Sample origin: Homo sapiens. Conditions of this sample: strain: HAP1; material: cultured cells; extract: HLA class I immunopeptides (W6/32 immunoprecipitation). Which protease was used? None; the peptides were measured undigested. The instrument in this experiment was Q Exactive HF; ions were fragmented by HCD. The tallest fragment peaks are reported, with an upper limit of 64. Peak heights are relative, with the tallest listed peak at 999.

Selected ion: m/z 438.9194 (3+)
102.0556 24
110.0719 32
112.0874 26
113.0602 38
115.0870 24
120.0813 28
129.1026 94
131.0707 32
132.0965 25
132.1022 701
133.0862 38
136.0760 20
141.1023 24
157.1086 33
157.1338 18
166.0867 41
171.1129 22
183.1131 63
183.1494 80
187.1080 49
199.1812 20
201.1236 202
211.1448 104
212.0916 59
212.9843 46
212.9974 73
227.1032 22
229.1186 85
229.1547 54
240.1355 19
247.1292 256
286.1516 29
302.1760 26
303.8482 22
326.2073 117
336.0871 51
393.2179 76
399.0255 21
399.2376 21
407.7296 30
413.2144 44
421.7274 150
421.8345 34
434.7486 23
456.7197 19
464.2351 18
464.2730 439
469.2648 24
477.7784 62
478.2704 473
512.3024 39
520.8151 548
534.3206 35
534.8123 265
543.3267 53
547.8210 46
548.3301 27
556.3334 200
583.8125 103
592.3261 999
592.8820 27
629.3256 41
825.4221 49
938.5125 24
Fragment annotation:
| m/z | ion |
|---|---|
| 132.10 | y1 +L |
| 247.13 | y2 +D |
| 286.15 | b2 +RE |
| 399.24 | b3 +I |
| 629.33 | b5 +TE |
| 393.22 | b6^2+ +R |
| 421.73 | b7^2+ +G |
| 478.27 | b8^2+ +L |
| 534.81 | b9^2+ +I |
| 592.33 | b10^2+ +D |
| 229.12 | y2-H2O |
| 825.42 | b7-NH3 |
| 413.21 | b7-NH3^2+ |
| 938.51 | b8-NH3 |
| 469.26 | b8-H2O^2+ |
| 583.81 | b10-NH3^2+ |
| 171.11 | internal GL |
| 102.06 | E immonium |
| 112.09 | R-NH3 immonium |
First choice: REITERGLIDL
Certainty: 99%
Elemental formula: C56H99N17O19; Mass error: +4.6 ppm; Intensity explained: 53%; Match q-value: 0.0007; Source protein: Protein ELYS (AHCTF1, Q8WYP5); Protein positions: 643-653; Organism: Homo sapiens; Order taken from the database: R1-E2, T4-E5